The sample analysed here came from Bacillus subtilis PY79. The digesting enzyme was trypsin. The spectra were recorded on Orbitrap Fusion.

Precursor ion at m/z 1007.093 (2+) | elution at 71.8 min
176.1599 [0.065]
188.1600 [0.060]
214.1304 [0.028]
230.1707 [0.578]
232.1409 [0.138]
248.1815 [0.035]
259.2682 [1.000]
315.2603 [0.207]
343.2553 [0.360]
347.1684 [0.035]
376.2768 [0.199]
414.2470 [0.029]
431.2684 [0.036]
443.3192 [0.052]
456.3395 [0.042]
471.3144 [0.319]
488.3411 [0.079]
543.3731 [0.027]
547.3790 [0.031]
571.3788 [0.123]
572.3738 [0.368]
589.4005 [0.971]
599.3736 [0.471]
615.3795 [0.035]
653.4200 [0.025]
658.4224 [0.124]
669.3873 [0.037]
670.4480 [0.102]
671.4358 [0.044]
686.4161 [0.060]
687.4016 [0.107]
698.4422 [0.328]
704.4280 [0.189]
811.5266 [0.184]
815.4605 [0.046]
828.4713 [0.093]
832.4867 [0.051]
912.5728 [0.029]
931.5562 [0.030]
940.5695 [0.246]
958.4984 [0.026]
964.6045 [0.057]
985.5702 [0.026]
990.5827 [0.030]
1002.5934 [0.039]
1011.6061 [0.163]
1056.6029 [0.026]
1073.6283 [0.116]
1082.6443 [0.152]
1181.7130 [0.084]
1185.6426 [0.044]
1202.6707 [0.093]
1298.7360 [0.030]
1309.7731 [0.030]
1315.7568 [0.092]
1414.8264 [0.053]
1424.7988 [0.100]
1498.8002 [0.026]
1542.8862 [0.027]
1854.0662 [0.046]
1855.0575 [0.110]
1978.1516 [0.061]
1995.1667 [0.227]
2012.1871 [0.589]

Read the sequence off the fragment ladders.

Converting the precursor at m/z 1007.093 (2+) to neutral mass gives 2012.171 Da.

The y series goes from the C-terminus, and its starting value is water plus a proton (19.018):
y1 376.2768: +357.2590 = K(+229.16)
y3 589.4005: +213.1237 = a gap, perhaps G + R, or N + V
y4 704.4280: +115.0275 = a gap consistent with D
y5 832.4867: +128.0587 = Q
y6 931.5562: +99.0695 = V
y7 1002.5934: +71.0372 = A
y8 1073.6283: +71.0349 = A
y9 1202.6707: +129.0424 = E
y10 1315.7568: +113.0861 = L/I
y11 1414.8264: +99.0696 = V
y12 1542.8862: +128.0598 = Q
Going from the last y ion to the whole peptide (MH+): 470.29 = a gap, perhaps L/I + Q, after taking off the terminal +229.16

Starting from a proton (1.007), the b series reads from the N-terminus:
b1 343.2553: +342.2480 = L/I with the terminal +229.16
b2 471.3144: +128.0591 = Q
b3 599.3736: +128.0592 = Q
b4 698.4422: +99.0686 = V
b5 811.5266: +113.0844 = L/I
b6 940.5695: +129.0429 = E
b7 1011.6061: +71.0366 = A
b8 1082.6443: +71.0382 = A
b9 1181.7130: +99.0687 = V
b10 1309.7731: +128.0601 = Q
b11 1424.7988: +115.0257 = a gap consistent with D
From the final b ion to the full peptide (MH+, water subtracted): 570.37 = an unresolved gap

Putting the steps together: [TMT6plex]-LQQVLEAAVQ(115.0257 Da)(213.1237 Da)K[TMT6plex]. This is not a full sequence. I and L are not distinguished.

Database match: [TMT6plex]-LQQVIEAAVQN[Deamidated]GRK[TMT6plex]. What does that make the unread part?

N[Deamidated] accounts for the 115.0257 gap (calc. 115.027).
GR accounts for the 213.1237 gap (calc. 213.123).
Whole peptide: calculated 2012.178 Da, measured 2012.171.

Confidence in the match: high, 99%
Labelled peaks:
376.2768 y1
589.4005 y3
704.4280 y4
832.4867 y5
931.5562 y6
1002.5934 y7
1073.6283 y8
1202.6707 y9
1315.7568 y10
1414.8264 y11
1542.8862 y12
343.2553 b1
471.3144 b2
599.3736 b3
698.4422 b4
811.5266 b5
940.5695 b6
1011.6061 b7
1082.6443 b8
1181.7130 b9
1309.7731 b10
1424.7988 b11
572.3738 y3-NH3
686.4161 y4-H2O
687.4016 y4-NH3
815.4605 y5-NH3
985.5702 y7-NH3
1056.6029 y8-NH3
1185.6426 y9-NH3
1298.7360 y10-NH3
315.2603 a1
443.3192 a2
571.3788 a3
670.4480 a4
912.5728 a6
214.1304 int(GR)
230.1707 tag ion